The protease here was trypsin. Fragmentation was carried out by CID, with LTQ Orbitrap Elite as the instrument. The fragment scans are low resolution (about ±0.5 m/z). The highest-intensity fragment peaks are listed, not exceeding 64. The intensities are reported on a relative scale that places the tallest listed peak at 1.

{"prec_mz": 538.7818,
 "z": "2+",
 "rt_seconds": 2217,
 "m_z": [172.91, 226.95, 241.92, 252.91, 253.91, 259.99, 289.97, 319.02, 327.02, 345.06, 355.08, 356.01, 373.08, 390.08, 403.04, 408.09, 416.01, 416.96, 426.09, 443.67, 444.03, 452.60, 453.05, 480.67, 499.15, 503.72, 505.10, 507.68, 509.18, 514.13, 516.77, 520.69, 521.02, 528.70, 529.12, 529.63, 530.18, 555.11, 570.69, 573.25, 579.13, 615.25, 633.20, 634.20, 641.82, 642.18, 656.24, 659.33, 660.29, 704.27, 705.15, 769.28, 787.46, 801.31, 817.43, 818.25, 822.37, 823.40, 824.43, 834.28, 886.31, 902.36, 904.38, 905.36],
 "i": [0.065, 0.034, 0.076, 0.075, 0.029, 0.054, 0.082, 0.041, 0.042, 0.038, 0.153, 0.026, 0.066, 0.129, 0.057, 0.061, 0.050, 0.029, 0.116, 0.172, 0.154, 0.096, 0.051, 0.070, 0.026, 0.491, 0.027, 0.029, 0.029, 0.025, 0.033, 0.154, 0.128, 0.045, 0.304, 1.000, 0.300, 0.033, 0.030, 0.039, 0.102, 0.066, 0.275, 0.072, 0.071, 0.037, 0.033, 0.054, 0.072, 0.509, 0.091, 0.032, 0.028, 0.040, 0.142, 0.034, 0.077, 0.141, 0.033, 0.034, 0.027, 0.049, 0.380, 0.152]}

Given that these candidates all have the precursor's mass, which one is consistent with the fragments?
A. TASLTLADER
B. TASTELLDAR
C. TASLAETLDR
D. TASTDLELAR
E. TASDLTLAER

C, peptide TASLAETLDR. The number of matched b and y ions is 8 for A, 6 for B, 14 for C, 6 for D and 6 for E.

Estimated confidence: confident
Ions assigned:
172.91,b2
241.92,b3-H2O
259.99,b3
289.97,y2
345.06,a4
355.08,b4-H2O
356.01,b4-H2O M+1
373.08,b4
403.04,y3
426.09,b5-H2O
443.67,y8-H2O++
444.03,b5
452.60,y8++
529.63,precursor-H2O++
555.11,b6-H2O
573.25,b6
615.25,y5-H2O
633.20,y5
634.20,y5 M+1
656.24,b7-H2O
704.27,y6
705.15,y6 M+1
769.28,b8-H2O
787.46,b8
817.43,y7
818.25,y7 M+1
886.31,y8-H2O
902.36,b9
904.38,y8
905.36,y8 M+1